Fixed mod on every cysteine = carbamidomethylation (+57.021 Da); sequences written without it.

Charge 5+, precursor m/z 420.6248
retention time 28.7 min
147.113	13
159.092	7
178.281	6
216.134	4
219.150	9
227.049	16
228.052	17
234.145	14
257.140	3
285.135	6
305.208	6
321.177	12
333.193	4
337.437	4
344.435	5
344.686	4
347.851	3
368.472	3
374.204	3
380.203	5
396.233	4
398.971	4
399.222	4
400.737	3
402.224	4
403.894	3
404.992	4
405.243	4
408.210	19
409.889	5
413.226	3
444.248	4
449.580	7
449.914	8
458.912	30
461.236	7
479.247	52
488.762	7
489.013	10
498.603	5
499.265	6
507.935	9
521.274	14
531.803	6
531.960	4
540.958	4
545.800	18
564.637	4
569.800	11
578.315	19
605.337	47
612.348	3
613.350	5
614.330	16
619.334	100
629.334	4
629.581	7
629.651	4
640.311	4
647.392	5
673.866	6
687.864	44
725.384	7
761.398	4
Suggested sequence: FHARPRFEPVHFVASSSK - 0.99
Mods: none | Molecular formula: C97H143N29O24 | Monoisotopic mass: 2098.0861 Da | Precursor mass error: +0.7 ppm | Explained intensity: 57% | Cleavages seen: 11 of 17 | Protein: NF-kappa-B-repressing factor (NKRF, O15226) | Species: Homo sapiens
Peak labels: y1 at 147.113; y2 at 234.145; y3 at 321.177; y4 at 408.210; y5 at 479.247; y6 at 578.315; y7 at 725.384; b2 at 285.135; b8^2+ at 521.274; b8^3+ at 347.851; b9^2+ at 569.800; b9^3+ at 380.203; b10^2+ at 619.334; b10^3+ at 413.226; b11^2+ at 687.864; b11^3+ at 458.912; b12^2+ at 761.398; b12^3+ at 507.935; b13^3+ at 540.958; b14^3+ at 564.637; y2-H2O at 216.134; y5-H2O at 461.236; a2 at 257.140

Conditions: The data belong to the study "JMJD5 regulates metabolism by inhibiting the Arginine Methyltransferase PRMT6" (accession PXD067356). The study covers Homo sapiens and Mus musculus. Cleaved with trypsin. Instrument used: Orbitrap Fusion Lumos. Fragmentation used: HCD.